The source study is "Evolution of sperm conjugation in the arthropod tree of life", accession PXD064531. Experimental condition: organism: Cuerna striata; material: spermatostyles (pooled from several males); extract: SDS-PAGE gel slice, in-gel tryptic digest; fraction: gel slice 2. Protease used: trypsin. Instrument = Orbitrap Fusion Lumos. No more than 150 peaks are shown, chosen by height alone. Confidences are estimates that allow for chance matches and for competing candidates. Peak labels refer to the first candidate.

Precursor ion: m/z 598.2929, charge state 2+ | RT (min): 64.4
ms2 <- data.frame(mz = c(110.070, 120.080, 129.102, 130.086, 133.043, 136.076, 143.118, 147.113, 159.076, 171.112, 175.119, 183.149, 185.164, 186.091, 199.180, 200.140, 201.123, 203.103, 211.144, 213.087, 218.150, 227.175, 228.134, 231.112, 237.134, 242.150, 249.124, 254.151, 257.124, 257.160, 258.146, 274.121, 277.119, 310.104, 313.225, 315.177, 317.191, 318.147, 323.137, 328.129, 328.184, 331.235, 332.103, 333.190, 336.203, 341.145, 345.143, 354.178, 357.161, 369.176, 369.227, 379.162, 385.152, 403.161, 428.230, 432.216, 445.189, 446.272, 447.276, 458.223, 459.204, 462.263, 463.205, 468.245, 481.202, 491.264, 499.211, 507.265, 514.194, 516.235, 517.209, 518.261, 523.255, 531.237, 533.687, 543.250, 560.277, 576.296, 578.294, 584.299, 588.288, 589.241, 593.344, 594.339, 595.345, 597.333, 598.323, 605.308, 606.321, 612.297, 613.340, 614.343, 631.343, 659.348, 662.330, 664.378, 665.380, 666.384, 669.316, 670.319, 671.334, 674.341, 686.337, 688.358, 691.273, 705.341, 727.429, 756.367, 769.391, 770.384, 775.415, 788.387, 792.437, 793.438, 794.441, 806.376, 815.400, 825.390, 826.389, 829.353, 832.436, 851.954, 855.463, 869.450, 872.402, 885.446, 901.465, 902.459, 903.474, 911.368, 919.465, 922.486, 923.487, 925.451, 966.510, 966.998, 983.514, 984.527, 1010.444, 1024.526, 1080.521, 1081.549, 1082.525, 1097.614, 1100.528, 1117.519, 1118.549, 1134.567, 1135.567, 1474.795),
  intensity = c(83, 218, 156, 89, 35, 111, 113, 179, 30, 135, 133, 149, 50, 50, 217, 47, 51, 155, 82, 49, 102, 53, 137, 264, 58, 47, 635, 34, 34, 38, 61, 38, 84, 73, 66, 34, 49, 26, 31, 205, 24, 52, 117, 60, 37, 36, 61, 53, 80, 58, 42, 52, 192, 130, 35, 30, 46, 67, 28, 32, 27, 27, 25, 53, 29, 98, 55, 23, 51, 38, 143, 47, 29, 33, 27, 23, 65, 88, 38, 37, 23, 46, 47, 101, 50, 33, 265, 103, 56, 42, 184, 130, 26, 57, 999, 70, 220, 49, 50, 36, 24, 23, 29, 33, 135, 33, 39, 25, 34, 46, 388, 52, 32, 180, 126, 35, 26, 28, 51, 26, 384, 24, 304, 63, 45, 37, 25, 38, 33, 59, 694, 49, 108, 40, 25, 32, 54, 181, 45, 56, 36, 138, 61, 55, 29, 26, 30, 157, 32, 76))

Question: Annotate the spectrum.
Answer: 147.113 = y1, 218.150 = y2, 331.235 = y3, 491.264 = y4, 605.308 = y5, 662.330 = y6, 775.415 = y7, 832.436 = y8, 919.465 = y9, 277.119 = b2, 129.102 = y1-H2O, 130.086 = y1-NH3, 200.140 = y2-H2O, 201.123 = y2-NH3, 313.225 = y3-H2O, 901.465 = y9-H2O, 403.161 = b4-H2O, 249.124 = a2, 228.134 = internal GLG, 258.146 = internal SGL, 332.103 = internal GNC[+57.0215], 445.189 = internal LGNC[+57.0215], 459.204 = internal NC[+57.0215]LA, 120.080 = imm F, 133.043 = imm C(cam)

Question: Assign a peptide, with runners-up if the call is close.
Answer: EFSGLGNC[+57.0215]LAK
Confidence: confident, 99%
Further peaks fit a co-eluting peptide: LGTEQAFLTGR [z=2] - 171.112 = b2, 175.119 = y1, 333.190 = y3, 446.272 = y4, 593.344 = y5, 664.378 = y6, 792.437 = y7